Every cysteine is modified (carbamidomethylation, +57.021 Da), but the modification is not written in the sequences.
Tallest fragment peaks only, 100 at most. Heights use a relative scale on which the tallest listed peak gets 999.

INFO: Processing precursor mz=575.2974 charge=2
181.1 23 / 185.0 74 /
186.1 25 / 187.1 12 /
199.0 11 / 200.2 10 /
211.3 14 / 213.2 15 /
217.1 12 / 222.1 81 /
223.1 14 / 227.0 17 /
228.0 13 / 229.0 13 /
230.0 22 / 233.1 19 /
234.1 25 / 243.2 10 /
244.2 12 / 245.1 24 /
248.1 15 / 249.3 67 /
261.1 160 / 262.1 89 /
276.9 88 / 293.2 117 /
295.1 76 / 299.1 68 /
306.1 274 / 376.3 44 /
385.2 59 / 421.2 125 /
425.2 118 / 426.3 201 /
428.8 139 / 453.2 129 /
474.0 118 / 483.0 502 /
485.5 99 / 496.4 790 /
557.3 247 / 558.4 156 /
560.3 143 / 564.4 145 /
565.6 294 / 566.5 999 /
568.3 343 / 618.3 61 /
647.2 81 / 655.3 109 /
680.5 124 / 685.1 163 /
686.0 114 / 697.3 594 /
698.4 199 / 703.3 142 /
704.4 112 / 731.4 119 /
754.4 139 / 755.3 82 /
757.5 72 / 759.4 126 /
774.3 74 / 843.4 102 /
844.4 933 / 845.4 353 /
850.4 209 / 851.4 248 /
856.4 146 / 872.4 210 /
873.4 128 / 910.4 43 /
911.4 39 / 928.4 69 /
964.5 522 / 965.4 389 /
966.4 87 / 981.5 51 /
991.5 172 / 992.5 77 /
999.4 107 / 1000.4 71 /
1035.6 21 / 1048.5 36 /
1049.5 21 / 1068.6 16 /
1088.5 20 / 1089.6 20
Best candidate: TGFFEFQAAK[+4.0251] (0.99)
Modifications: a SILAC label on K10; Precursor error: -0.1 ppm; Explained intensity: 46%; Cleavages seen: 9 of 9; Protein: Leucine--tRNA ligase, cytoplasmic (LARS1, Q9P2J5); Protein positions: 823-832; Species: Homo sapiens; Stretches of unproven order: none
Labelled peaks:
- 222.1: y2
- 293.2: y3
- 421.2: y4
- 568.3: y5
- 697.3: y6
- 844.4: y7
- 991.5: y8
- 496.4: y8²⁺
- 1048.5: y9
- 306.1: b3
- 453.2: b4
- 928.4: b8
- 999.4: b9
- 910.4: b8-H2O
- 981.5: b9-H2O
- 425.2: a4
- 566.5: precursor-H2O²⁺
- 698.4: y6 13C
- 845.4: y7 13C
- 992.5: y8 13C
- 1000.4: b9 13C
- 1049.5: y9 13C

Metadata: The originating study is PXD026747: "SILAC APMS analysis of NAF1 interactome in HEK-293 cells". Sample source (organism): Homo sapiens. SILAC (light/medium/heavy) GFP-Trap IP, SDS-PAGE, ten gel slices, in-gel trypsin digestion, nanoLC on LTQ Orbitrap Elite, CID in ion trap. enzyme=trypsin. The instrument was LTQ Orbitrap Elite. Fragment tolerance: 0.5 m/z.